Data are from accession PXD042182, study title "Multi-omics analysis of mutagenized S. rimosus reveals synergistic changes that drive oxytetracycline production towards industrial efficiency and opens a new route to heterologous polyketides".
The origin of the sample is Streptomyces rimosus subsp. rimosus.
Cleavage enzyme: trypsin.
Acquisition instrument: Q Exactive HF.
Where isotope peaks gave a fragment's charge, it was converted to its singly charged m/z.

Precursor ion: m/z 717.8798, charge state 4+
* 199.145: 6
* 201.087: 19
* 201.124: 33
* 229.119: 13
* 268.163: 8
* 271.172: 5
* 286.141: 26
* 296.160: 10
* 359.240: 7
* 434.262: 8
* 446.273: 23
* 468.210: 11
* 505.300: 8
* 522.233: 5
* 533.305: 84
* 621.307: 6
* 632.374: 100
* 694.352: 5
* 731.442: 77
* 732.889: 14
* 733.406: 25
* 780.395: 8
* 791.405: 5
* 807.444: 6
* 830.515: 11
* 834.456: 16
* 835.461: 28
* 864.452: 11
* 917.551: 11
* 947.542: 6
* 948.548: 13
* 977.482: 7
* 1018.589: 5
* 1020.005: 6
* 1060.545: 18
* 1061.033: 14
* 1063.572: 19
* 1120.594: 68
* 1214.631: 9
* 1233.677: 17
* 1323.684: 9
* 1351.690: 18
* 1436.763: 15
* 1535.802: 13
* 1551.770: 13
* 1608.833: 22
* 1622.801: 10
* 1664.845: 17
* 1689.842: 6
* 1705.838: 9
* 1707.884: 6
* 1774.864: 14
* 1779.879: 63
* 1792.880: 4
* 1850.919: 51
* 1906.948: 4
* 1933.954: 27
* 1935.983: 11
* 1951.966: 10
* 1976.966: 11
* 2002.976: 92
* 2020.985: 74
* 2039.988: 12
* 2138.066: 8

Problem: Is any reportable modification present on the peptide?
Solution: No, none.

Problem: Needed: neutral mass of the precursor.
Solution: 2867.490 Da, found by subtracting 1.00728 from the m/z and multiplying the difference by 4.

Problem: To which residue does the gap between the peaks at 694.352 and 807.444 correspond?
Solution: Observed difference: 113.092. Matching residue: leucine or isoleucine (L/I). Residue mass: 113.084.

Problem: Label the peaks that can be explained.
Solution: 359.240 = y3; 446.273 = y4; 533.305 = y5; 632.374 = y6; 731.442 = y7; 830.515 = y8; 917.551 = y9; 1018.589 = y10; 229.119 = b2; 286.141 = b3; 694.352 = b7; 807.444 = b8; 864.452 = b9; 1214.631 = b13; 1351.690 = b14; 732.889 = b15++; 1535.802 = b16; 1664.845 = b17; 1779.879 = b18; 1850.919 = b19; 1951.966 = b20; 1020.005 = b21++; 2138.066 = b22; 1933.954 = b20-H2O; 2020.985 = b21-H2O; 201.124 = a2; 199.145 = VV internal; 201.087 = AE internal

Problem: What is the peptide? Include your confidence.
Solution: {"DLGATVHIGHAAAHLAEDATSVVVSSAIR": "confident"}

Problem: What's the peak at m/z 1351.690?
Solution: The signal at m/z 1351.690 is annotated b14: the first 14 residues (DLGATVHIGHAAAH), charge 1+.